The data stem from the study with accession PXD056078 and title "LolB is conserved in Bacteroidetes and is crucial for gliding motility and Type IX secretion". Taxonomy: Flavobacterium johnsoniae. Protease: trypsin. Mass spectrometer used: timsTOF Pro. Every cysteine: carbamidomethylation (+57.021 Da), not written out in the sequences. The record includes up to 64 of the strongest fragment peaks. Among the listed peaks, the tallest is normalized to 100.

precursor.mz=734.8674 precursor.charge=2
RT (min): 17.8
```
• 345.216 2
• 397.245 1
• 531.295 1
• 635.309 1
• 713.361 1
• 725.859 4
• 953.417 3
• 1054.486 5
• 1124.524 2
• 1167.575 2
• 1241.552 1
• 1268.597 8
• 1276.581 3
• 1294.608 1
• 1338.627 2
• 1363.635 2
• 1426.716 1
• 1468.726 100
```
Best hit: TVTITSNAEGQPTK plus a sodium ion in place of a proton (+21.982 Da), site not determined
Confidence: 0.40
Measured neutral mass: 1467.720 Da
Assignments: precursor (1468.726); y12 (1268.597); y10 (1054.486); precursor-H2O^2 (725.859); y9 (953.417); y3 (345.216); y11 (1167.575); b11 (1124.524); b4-H2O (397.245)